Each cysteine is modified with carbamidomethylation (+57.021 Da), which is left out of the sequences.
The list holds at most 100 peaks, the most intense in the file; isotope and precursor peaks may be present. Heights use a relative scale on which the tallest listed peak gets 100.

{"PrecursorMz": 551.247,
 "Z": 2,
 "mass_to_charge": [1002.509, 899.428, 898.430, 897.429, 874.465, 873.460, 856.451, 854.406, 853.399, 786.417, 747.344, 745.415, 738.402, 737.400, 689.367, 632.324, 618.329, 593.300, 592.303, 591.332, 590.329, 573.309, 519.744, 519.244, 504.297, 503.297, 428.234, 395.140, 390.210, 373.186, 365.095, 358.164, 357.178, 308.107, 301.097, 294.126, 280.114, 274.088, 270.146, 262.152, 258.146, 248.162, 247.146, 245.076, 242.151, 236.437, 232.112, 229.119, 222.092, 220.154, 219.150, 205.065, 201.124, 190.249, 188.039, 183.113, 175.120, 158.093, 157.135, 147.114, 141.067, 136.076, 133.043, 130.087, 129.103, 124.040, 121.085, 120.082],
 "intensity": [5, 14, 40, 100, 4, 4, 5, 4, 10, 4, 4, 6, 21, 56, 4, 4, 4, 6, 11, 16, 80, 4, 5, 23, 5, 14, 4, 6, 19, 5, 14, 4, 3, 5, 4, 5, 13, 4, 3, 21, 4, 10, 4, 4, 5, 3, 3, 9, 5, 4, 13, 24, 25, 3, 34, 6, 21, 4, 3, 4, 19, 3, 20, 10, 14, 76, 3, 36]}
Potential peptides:
* GM(ox)CFSLQSR (prob. 99%)
Modified residues: oxidation on M2; Elemental formula: C44H72N14O15S2; Theoretical neutral mass: 1100.4743 Da; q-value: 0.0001; Precursor neutral mass: 1100.479 Da; Stretches of unproven order: G1-M2
Marked peaks: 120.082 = imm. F; 121.085 = imm. F M+1; 133.043 = imm. C(cam); 141.067 = b2-CH4SO; 158.093 = y1-NH3; 175.120 = y1; 183.113 = internal-SL-H2O; 201.124 = internal-SL; 205.065 = b2; 242.151 = internal-LQ; 262.152 = y2; 280.114 = internal-CF-CO; 301.097 = b3-CH4SO; 308.107 = internal-CF; 365.095 = b3; 373.186 = y3-NH3; 390.210 = y3; 395.140 = internal-CFS; 503.297 = y4; 504.297 = y4 M+1; 519.244 = precursor-CH4SO 2+; 519.744 = precursor-CH4SO 2+ M+1; 590.329 = y5; 591.332 = y5 M+1; 737.400 = y6; 738.402 = y6 M+1; 897.429 = y7; 898.430 = y7 M+1; 899.428 = y7 M+2

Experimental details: The sample was taken from Arabidopsis thaliana. Experimental condition: strain: Col-0; genotype: wild type; material: seedlings (cotyledons); treatment: lincomycin; time: 6 days after sowing; extract: soluble protein fraction. Proteins were subjected to digestion with trypsin. The experiment used Q Exactive as its mass spectrometer.